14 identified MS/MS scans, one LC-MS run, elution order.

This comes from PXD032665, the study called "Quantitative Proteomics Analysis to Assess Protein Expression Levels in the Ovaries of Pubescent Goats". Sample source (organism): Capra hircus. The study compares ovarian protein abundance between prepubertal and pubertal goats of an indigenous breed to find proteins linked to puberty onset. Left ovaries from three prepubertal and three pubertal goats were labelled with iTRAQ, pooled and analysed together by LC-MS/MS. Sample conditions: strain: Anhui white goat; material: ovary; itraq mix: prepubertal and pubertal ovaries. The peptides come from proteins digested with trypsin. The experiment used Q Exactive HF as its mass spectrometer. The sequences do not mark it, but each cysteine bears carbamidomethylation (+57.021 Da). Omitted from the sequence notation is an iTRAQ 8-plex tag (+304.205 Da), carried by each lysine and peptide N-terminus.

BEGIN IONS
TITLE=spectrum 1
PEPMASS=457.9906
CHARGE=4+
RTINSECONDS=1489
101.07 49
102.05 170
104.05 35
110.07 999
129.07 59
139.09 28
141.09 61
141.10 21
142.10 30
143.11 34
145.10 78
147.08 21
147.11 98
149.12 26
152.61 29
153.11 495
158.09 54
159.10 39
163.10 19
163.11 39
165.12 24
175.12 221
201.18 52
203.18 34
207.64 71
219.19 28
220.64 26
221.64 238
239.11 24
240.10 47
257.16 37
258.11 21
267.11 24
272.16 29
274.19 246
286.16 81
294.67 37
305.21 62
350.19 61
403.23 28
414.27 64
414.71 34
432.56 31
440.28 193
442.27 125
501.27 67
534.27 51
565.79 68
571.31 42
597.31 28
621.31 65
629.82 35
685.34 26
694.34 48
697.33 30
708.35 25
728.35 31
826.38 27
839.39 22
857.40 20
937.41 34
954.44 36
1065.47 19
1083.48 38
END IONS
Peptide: HRSAGTSQEEPLGR, fairly confident, 85%
Monoisotopic mass: 1827.9494 Da
Neutral mass: 1827.933 Da
Peak labels: {"imm(Q)": 101.07, "imm(E)": 102.05, "imm(H)": 110.07, "internal AG": 129.07, "y1-NH3": 158.09, "y1": 175.12, "b1++": 221.64, "internal QE-H2O": 240.10, "internal QE": 258.11, "y5++": 286.16, "whole tag": 305.21, "a1": 414.27, "y7++": 414.71, "b1": 442.27, "b7++": 501.27, "y5": 571.31, "b9-NH3++": 621.31, "b9++": 629.82, "b10-H2O++": 685.34, "b10++": 694.34}

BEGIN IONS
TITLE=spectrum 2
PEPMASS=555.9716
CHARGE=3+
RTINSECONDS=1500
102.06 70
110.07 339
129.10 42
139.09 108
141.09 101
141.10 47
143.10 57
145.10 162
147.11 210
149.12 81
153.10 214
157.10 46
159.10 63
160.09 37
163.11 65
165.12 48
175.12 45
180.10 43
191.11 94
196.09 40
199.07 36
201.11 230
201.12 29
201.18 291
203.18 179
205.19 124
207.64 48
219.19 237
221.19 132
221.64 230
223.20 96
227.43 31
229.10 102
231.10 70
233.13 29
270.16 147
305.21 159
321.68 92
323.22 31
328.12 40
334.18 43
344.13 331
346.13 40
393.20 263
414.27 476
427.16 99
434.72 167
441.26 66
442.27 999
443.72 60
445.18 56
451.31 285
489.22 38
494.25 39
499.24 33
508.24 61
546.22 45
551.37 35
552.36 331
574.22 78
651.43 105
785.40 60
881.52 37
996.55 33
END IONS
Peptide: HPMDTEVTK, confident, 99%
Monoisotopic mass: 1664.9017 Da
Neutral mass: 1664.893 Da
Peak labels: {"imm(E)": 102.06, "imm(H)": 110.07, "internal PM-CO": 201.11, "internal VT": 201.12, "b1++": 221.64, "internal PM": 229.10, "internal TE": 231.10, "b2++": 270.16, "internal PMD": 344.13, "internal DTE": 346.13, "b4++": 393.20, "a1": 414.27, "b5-H2O++": 434.72, "y5++": 441.26, "b1": 442.27, "b5++": 443.72, "internal PMDT": 445.18, "y1": 451.31, "b6-H2O++": 499.24, "b6++": 508.24, "y2": 552.36, "internal PMDTE": 574.22, "y3": 651.43, "y5": 881.52, "y6": 996.55}

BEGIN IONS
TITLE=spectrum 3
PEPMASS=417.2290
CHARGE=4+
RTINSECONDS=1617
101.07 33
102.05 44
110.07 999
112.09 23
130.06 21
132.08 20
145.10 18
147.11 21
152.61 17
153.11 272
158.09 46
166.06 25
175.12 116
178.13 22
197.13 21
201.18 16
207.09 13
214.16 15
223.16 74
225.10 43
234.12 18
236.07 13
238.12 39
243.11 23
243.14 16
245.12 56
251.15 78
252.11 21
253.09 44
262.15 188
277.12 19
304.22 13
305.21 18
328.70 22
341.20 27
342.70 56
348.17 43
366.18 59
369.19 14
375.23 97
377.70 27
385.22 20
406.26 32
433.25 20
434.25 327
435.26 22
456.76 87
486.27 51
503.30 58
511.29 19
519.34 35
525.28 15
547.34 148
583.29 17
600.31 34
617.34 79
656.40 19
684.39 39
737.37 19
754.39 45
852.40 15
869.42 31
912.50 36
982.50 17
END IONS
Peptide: ELHLDHNQISR, confident, 99%
Monoisotopic mass: 1664.8901 Da
Neutral mass: 1664.887 Da
Peak labels: {"imm(Q)": 101.07, "imm(E)": 102.05, "imm(H)": 110.07, "imm(R-NH3)": 112.09, "y1-NH3": 158.09, "y1": 175.12, "internal LH-CO": 223.16, "internal DH-CO": 225.10, "internal NQ": 243.11, "y4-H2O++": 243.14, "y2-NH3": 245.12, "internal LH": 251.15, "internal HN": 252.11, "internal DH": 253.09, "y2": 262.15, "b3++": 342.70, "internal HLD": 366.18, "y6-NH3++": 369.19, "y3": 375.23, "y6++": 377.70, "a1": 406.26, "b1": 434.25, "b5++": 456.76, "y4-NH3": 486.27, "y4": 503.30, "a2": 519.34, "b6++": 525.28, "b2": 547.34, "y5-NH3": 600.31, "y5": 617.34, "a3": 656.40, "b3": 684.39, "y6-NH3": 737.37, "y6": 754.39, "y7-NH3": 852.40, "y7": 869.42, "b5": 912.50, "y8": 982.50}

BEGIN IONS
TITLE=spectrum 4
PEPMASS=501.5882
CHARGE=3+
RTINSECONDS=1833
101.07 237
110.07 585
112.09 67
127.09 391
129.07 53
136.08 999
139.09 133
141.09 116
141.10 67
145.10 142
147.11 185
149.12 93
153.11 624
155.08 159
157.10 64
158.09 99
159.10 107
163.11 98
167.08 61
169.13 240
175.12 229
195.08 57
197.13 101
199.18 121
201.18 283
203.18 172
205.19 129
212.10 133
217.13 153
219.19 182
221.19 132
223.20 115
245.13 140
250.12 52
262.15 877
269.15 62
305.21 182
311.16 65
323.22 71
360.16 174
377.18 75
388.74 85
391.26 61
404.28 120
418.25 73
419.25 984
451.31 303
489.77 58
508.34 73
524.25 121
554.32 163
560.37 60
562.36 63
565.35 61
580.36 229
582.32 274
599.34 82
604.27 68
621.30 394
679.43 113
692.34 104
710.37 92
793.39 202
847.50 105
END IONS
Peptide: NYQTAPFDSR, confident, 99%
Monoisotopic mass: 1501.7468 Da
Neutral mass: 1501.743 Da
Peak labels: {"imm(Q)": 101.07, "imm(R-NH3)": 112.09, "imm(Y)": 136.08, "y1-NH3": 158.09, "y1": 175.12, "y2-NH3": 245.13, "y2": 262.15, "y5++": 311.16, "y3-NH3": 360.16, "y3": 377.18, "a1": 391.26, "b1": 419.25, "y4": 524.25, "a2": 554.32, "b2": 582.32, "y5-NH3": 604.27, "y5": 621.30, "y6": 692.34, "b3": 710.37, "y7": 793.39}

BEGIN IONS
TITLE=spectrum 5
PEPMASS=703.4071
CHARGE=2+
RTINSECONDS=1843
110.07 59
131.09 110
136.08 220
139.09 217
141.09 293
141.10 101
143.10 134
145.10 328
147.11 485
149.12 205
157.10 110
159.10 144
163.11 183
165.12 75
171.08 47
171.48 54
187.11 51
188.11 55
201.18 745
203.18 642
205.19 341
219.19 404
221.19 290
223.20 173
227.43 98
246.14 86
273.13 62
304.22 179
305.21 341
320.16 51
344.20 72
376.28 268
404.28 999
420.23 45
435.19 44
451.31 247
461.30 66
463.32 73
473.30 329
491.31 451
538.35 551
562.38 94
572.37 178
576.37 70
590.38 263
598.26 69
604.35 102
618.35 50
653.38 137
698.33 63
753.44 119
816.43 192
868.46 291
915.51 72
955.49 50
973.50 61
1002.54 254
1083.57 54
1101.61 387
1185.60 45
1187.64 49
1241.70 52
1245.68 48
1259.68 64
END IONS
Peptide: VSVYDSK, confident, 99%
Monoisotopic mass: 1404.8074 Da
Neutral mass: 1404.800 Da
Peak labels: {"imm(Y)": 136.08, "whole tag": 305.21, "a1": 376.28, "b1": 404.28, "y1": 451.31, "a2": 463.32, "b2-H2O": 473.30, "b2": 491.31, "y2": 538.35, "a3": 562.38, "b3-H2O": 572.37, "b3": 590.38, "y3": 653.38, "b4": 753.44, "y4": 816.43, "b5": 868.46, "y5": 915.51, "b6": 955.49, "y6": 1002.54}

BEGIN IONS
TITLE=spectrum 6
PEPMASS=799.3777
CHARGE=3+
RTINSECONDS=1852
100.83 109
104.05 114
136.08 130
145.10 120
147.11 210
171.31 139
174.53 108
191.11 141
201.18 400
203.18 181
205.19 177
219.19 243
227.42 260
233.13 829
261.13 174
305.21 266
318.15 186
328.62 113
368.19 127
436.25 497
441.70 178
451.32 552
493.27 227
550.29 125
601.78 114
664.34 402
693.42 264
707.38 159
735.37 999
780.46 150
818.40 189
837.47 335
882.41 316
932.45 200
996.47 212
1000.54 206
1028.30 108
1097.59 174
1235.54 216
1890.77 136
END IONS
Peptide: MGGGGAM[Oxidation]NMGDPYGSGGQK, confident, 99%
Monoisotopic mass: 2395.1180 Da
Neutral mass: 2395.111 Da
Peak labels: {"imm(M)": 104.05, "imm(Y)": 136.08, "whole tag": 305.21, "b1": 436.25, "y1": 451.32, "b2": 493.27, "b3": 550.29, "b5": 664.34, "y4": 693.42, "a6": 707.38, "b6": 735.37, "y5": 780.46, "y6": 837.47, "b7": 882.41, "b8-CH4SO": 932.45, "b8": 996.47, "y7": 1000.54, "y8": 1097.59, "b11-CH4SO": 1235.54}

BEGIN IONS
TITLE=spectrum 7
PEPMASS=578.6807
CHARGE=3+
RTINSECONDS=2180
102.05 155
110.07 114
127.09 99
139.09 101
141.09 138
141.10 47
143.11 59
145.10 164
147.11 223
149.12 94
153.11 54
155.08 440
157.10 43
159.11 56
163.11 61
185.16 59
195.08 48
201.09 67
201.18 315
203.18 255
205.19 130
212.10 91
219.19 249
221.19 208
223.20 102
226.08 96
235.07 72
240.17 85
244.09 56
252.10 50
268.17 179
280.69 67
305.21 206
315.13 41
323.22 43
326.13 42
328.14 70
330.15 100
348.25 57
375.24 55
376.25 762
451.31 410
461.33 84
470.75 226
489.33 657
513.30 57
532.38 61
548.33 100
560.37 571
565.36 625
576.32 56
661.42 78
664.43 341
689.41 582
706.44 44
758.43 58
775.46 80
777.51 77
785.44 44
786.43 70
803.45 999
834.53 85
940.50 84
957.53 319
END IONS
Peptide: ALAENPGLVNK, confident, 99%
Monoisotopic mass: 1733.0297 Da
Neutral mass: 1733.020 Da
Peak labels: {"imm(E)": 102.05, "internal PG-CO": 127.09, "internal PG": 155.08, "internal AE": 201.09, "internal NP": 212.10, "internal EN-H2O": 226.08, "internal EN": 244.09, "internal PGL": 268.17, "whole tag": 305.21, "internal AEN": 315.13, "a1": 348.25, "b1": 376.25, "y1": 451.31, "a2": 461.33, "b2": 489.33, "a3": 532.38, "y2-NH3": 548.33, "b3": 560.37, "y2": 565.36, "a4": 661.42, "y3": 664.43, "b4": 689.41, "a5": 775.46, "y4": 777.51, "b5-H2O": 785.44, "b5-NH3": 786.43, "b5": 803.45, "y5": 834.53, "b7-NH3": 940.50, "b7": 957.53}

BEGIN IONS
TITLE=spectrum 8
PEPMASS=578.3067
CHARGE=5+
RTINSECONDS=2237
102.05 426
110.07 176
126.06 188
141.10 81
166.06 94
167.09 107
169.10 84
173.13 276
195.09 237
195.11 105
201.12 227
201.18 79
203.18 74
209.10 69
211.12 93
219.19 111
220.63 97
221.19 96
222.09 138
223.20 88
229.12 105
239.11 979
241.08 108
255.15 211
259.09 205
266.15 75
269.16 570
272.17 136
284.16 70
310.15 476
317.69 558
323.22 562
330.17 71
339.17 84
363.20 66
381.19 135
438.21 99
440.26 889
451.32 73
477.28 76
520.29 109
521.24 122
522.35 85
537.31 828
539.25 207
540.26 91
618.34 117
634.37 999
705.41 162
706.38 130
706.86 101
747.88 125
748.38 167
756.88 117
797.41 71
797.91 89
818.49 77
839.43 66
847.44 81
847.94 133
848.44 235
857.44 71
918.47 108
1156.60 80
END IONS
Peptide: THAAGTPSEPSATVTVEELAPPPAPR, fairly confident, 90%
Monoisotopic mass: 2886.5030 Da
Neutral mass: 2886.497 Da
Peak labels: {"imm(E)": 102.05, "imm(H)": 110.07, "internal AP-CO": 141.10, "internal AP": 169.10, "internal TV-CO": 173.13, "internal PP": 195.11, "internal TV": 201.12, "internal HA": 209.10, "y4++": 220.63, "internal VE": 229.12, "internal EE-H2O": 241.08, "y2-NH3": 255.15, "internal EE": 259.09, "internal APP": 266.15, "y5++": 269.16, "y2": 272.17, "y6++": 317.69, "internal TVE": 330.17, "internal APPP": 363.20, "y4": 440.26, "y5-NH3": 520.29, "y5": 537.31, "y6": 634.37, "b13-H2O++": 747.88, "b13-H2O++ isotope": 748.38, "b13++": 756.88, "b14-H2O++": 797.41, "b14-H2O++ isotope": 797.91, "y8": 818.49, "b15-H2O++": 847.94, "b15-H2O++ isotope": 848.44, "b9": 1156.60}

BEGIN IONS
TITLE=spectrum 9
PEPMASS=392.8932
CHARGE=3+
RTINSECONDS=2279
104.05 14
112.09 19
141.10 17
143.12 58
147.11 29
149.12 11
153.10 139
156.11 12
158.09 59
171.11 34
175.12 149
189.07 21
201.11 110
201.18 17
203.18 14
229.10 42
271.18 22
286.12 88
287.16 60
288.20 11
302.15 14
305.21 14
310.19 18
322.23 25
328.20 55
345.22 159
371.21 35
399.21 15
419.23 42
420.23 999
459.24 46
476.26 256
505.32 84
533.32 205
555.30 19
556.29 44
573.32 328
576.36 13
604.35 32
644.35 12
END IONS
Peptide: DLAPMGIR, confident, 99%
Monoisotopic mass: 1175.6639 Da
Neutral mass: 1175.658 Da
Peak labels: {"imm(M)": 104.05, "imm(R-NH3)": 112.09, "internal GI-CO": 143.12, "y1-NH3": 158.09, "internal GI": 171.11, "y1": 175.12, "internal MG": 189.07, "internal PM-CO": 201.11, "internal PM": 229.10, "y2-NH3": 271.18, "internal PMG": 286.12, "y5++": 287.16, "y2": 288.20, "internal MGI": 302.15, "y3-NH3": 328.20, "y3": 345.22, "internal PMGI": 399.21, "b1": 420.23, "y4-NH3": 459.24, "y4": 476.26, "a2": 505.32, "b2": 533.32, "y5-NH3": 556.29, "y5": 573.32, "a3": 576.36, "b3": 604.35, "y6": 644.35}

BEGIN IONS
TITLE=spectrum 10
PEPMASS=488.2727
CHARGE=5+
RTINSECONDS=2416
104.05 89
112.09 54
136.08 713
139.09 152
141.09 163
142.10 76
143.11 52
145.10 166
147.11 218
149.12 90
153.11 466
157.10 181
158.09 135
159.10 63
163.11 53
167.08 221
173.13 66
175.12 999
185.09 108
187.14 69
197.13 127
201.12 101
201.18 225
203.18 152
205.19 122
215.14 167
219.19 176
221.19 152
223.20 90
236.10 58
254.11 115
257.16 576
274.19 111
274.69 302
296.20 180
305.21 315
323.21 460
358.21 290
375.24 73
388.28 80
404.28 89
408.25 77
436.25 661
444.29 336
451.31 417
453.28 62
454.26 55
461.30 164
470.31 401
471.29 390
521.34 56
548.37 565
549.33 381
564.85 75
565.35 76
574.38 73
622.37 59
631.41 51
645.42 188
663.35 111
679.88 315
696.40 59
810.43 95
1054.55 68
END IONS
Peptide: MLFKDDYPSSPPK, confident, 99%
Monoisotopic mass: 2436.3491 Da
Neutral mass: 2436.327 Da
Peak labels: {"imm(M)": 104.05, "imm(Y)": 136.08, "y2++": 274.69, "whole tag": 305.21, "y3++": 323.21, "a1": 408.25, "b1": 436.25, "y1": 451.31, "a2": 521.34, "y2": 548.37, "b2": 549.33, "b4++": 564.85, "b4++ isotope": 565.35, "b5++": 622.37, "y3": 645.42, "internal KDD": 663.35, "b6++": 679.88, "b3": 696.40, "internal FKDD": 810.43}

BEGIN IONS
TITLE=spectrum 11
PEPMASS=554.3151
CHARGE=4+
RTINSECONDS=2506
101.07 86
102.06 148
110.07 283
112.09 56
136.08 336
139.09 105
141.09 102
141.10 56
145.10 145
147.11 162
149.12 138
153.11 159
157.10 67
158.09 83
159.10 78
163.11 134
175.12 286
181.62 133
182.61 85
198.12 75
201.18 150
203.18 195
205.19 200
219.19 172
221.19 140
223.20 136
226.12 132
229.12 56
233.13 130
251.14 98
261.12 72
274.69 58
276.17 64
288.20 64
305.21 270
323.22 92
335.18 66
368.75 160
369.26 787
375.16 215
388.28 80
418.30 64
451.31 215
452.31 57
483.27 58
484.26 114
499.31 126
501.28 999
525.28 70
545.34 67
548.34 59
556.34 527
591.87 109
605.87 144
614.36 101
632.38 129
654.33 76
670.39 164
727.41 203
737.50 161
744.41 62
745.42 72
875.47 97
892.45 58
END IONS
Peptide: KPYNVENFIPQTR, confident, 99%
Monoisotopic mass: 2213.2418 Da
Neutral mass: 2213.231 Da
Peak labels: {"imm(Q)": 101.07, "imm(E)": 102.06, "imm(R-NH3)": 112.09, "imm(Y)": 136.08, "y1-NH3": 158.09, "y1": 175.12, "internal PQ-CO": 198.12, "internal PQ": 226.12, "internal VE": 229.12, "y4++": 251.14, "internal PY": 261.12, "y2": 276.17, "b1++": 369.26, "internal PYN": 375.16, "y4-H2O": 483.27, "y4-NH3": 484.26, "b3++": 499.31, "y4": 501.28, "b4++": 556.34, "b5++": 605.87, "y5": 614.36, "b6++": 670.39, "b7++": 727.41, "b1": 737.50, "y6-NH3": 744.41, "y7": 875.47}

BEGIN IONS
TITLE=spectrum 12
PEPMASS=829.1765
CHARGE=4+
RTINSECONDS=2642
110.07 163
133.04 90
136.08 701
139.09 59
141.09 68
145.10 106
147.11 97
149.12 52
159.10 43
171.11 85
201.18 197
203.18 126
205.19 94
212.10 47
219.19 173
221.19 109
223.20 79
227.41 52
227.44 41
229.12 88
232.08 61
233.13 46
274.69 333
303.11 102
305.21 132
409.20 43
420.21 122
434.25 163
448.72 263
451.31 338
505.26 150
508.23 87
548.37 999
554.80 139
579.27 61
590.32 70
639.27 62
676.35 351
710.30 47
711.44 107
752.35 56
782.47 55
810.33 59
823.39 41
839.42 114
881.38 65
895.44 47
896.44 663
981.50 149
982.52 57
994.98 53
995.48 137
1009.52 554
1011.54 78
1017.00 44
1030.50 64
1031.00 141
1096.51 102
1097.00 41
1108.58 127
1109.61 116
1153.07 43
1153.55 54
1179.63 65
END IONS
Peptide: EGGQYGLVAACAAGGQGHAMIVEAYPK, confident, 99%
Monoisotopic mass: 3312.6845 Da
Neutral mass: 3312.677 Da
Peak labels: {"imm(H)": 110.07, "imm(C(cam))": 133.04, "imm(Y)": 136.08, "internal GL": 171.11, "internal VE": 229.12, "internal AC": 232.08, "y2++": 274.69, "internal AAC": 303.11, "whole tag": 305.21, "b1": 434.25, "y1": 451.31, "y2": 548.37, "b4": 676.35, "y3": 711.44, "y4": 782.47, "b5": 839.42, "b6": 896.44, "b18++": 994.98, "b7": 1009.52, "b19++": 1030.50, "b19++ isotope": 1031.00, "b8": 1108.58, "y20++": 1153.07, "b9": 1179.63}

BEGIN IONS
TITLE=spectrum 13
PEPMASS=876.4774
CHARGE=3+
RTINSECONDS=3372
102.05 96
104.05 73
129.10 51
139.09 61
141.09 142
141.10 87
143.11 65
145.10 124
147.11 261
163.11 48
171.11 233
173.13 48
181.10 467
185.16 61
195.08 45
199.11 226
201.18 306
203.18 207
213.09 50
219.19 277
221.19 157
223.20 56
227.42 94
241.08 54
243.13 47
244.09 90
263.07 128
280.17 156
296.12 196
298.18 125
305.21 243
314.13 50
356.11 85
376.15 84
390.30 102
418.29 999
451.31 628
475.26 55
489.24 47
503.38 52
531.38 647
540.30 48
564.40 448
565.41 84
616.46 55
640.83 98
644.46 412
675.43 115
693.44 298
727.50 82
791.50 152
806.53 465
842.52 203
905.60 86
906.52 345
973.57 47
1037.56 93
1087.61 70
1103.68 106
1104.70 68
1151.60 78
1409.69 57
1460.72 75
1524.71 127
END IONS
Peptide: ILLM[Oxidation]DMNEEDPTVLELK, confident, 99%
Monoisotopic mass: 2626.4059 Da
Neutral mass: 2626.410 Da
Peak labels: {"imm(E)": 102.05, "imm(M)": 104.05, "internal PT-CO": 171.11, "internal PT-H2O": 181.10, "internal PT": 199.11, "internal DP": 213.09, "internal LE": 243.13, "internal NE": 244.09, "internal M[Oxidation]D": 263.07, "internal PTV-H2O": 280.17, "internal DPT-H2O": 296.12, "internal PTV": 298.18, "whole tag": 305.21, "internal DPT": 314.13, "internal LM[Oxidation]D": 376.15, "a1": 390.30, "b1": 418.29, "y1": 451.31, "internal LLM[Oxidation]D": 489.24, "a2": 503.38, "b2": 531.38, "internal PTVLE": 540.30, "y2": 564.40, "a3": 616.46, "b3": 644.46, "y3-H2O": 675.43, "y3": 693.44, "b4-CH4SO": 727.50, "b4": 791.50, "y4": 806.53, "b5-CH4SO": 842.52, "y5": 905.60, "b5": 906.52, "b6": 1037.56, "b7-CH4SO": 1087.61, "b7": 1151.60, "b9": 1409.69, "b10-CH4SO": 1460.72, "b10": 1524.71}

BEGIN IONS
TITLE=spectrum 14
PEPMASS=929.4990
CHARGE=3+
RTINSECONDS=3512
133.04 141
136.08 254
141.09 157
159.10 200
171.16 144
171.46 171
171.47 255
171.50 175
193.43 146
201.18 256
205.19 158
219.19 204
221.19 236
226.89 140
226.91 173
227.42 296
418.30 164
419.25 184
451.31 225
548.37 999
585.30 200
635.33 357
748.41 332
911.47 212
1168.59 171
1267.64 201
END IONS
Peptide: NSEIYQEVQAICDTLGIPK, fairly confident, 90%
Monoisotopic mass: 2785.4782 Da
Neutral mass: 2785.475 Da
Peak labels: {"imm(C(cam))": 133.04, "imm(Y)": 136.08, "b1": 419.25, "y1": 451.31, "y2": 548.37, "b3": 635.33, "b4": 748.41, "b5": 911.47, "b7": 1168.59, "b8": 1267.64}